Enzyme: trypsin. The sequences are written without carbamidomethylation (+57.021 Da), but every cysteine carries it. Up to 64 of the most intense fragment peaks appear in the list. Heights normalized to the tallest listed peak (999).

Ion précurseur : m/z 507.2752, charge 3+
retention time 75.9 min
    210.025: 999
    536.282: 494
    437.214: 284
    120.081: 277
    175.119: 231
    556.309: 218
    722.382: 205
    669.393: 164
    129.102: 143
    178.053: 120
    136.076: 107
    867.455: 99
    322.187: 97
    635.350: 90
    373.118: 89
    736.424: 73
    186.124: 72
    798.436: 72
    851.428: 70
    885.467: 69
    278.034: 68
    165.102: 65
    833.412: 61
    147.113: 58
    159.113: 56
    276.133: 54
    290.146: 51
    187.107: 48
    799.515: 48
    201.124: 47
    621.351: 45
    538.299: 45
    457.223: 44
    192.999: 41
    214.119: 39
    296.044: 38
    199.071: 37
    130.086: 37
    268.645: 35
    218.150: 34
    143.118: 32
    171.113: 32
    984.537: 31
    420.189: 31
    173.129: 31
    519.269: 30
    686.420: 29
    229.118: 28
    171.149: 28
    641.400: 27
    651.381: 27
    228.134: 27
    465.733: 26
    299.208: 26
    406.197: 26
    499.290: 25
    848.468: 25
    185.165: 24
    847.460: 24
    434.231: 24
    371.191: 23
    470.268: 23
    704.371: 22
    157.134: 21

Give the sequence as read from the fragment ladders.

In neutral form, the 3+ precursor at m/z 507.2752 has a mass of 1518.804 Da.

y series, C-terminal end first, starting from the mass of water plus a proton (19.018):
y1 175.119: +156.101 = R
y2 290.146: +115.027 = D
y3 437.214: +147.068 = F
y4 536.282: +99.068 = V
y5 635.350: +99.068 = V
y6 722.382: +87.032 = S
y7 851.428: +129.046 = E
Whole peptide (MH+) minus the last y ion: 668.38 = a gap that this step does not resolve

b ions: N-terminus first, starting mass one proton (1.007):
b(n) 299.208: +298.201 = a gap that this step does not resolve
b(n) 499.290: +200.082 = a gap, perhaps A + E
b(n) 556.309: +57.019 = G
b(n) 669.393: +113.084 = L/I
b(n) 798.436: +129.043 = E
b(n) 885.467: +87.031 = S
b(n) 984.537: +99.070 = V

Result: {298.201}{200.082}GLESVVFDR, incomplete where a mass is shown. Leu and Ile weigh the same, so both are written L.

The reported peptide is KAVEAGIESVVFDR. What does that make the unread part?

Gap 298.201 -> KAV (298.200)
Gap 200.082 -> EA (200.080)
The peptide's calculated mass is 1518.804 Da.

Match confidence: 99%
Peak identities:
m/z 175.119: y1
m/z 290.146: y2
m/z 437.214: y3
m/z 536.282: y4
m/z 268.645: y4++
m/z 635.350: y5
m/z 722.382: y6
m/z 851.428: y7
m/z 299.208: b3
m/z 499.290: b5
m/z 556.309: b6
m/z 669.393: b7
m/z 798.436: b8
m/z 885.467: b9
m/z 984.537: b10
m/z 420.189: y3-NH3
m/z 704.371: y6-H2O
m/z 833.412: y7-H2O
m/z 538.299: b6-H2O
m/z 651.381: b7-H2O
m/z 867.455: b9-H2O
m/z 434.231: b9-H2O++
m/z 641.400: a7
m/z 143.118: internal AV-CO
m/z 159.113: internal SV-CO
m/z 171.113: internal AV
m/z 187.107: internal SV
m/z 201.124: internal VE-CO
m/z 229.118: internal VE
m/z 371.191: internal AVEA
m/z 120.081: imm(F)